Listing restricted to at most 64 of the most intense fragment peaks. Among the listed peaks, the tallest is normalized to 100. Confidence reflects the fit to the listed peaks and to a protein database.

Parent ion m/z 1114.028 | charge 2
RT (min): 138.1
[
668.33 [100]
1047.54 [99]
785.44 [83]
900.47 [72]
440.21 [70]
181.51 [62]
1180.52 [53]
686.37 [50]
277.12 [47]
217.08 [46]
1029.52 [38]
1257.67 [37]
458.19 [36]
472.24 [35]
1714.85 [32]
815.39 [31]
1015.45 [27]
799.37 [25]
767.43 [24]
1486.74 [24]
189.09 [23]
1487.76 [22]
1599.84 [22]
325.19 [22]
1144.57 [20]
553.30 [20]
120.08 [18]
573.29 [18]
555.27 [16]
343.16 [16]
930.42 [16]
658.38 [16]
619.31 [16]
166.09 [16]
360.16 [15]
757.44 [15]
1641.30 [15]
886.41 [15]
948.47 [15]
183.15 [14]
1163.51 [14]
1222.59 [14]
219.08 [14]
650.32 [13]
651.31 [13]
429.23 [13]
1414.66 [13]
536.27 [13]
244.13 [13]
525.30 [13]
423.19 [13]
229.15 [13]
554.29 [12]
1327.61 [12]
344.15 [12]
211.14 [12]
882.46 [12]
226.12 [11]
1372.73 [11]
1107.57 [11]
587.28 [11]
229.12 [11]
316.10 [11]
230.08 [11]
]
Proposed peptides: {"DKLDTLVDFPINDLDMSEF": "secure"}
Theoretical neutral mass: 2226.0402 Da | Backbone bonds with an ion: 12 of 18 | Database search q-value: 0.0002 | Protein's organism: Homo sapiens | Observed mass: 2226.041 Da | Order not shown by the fragments: D1-K2, L3-D4, P10-I11, N12-D13, M16-E18
Annotation: 120.08 F immonium, 166.09 y1, 183.15 PI-CO internal, 189.09 DT-CO internal, 211.14 PI internal, 217.08 DT internal, 219.08 MS internal, 226.12 b2-H2O, 229.12 LD internal, 230.08 ND internal, 244.13 b2, 277.12 y2-H2O, 325.19 PIN internal, 343.16 IND internal, 344.15 DLD internal, 360.16 DFP internal, 429.23 DTLV internal, 440.21 PIND internal, 458.19 NDLD internal, 472.24 b4, 553.30 PINDL internal, 555.27 b5-H2O, 573.29 b5, 658.38 a6, 686.37 b6, 757.44 a7, 767.43 b7-H2O, 785.44 b7, 882.46 b8-H2O, 900.47 b8, 1029.52 b9-H2O, 1047.54 b9, 1163.51 y10-NH3, 1180.52 y10, 1257.67 b11, 1327.61 y11, 1486.74 b13, 1599.84 b14, 1714.85 b15

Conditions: Source species: Homo sapiens. The sample: strain: HEK293T; material: cells; genotype: overexpression of FLAG-tagged LARS; extract: anti-FLAG affinity purification, in-gel digest of LARS band. Enzymatic digestion was performed using trypsin. MS instrument: Orbitrap Eclipse.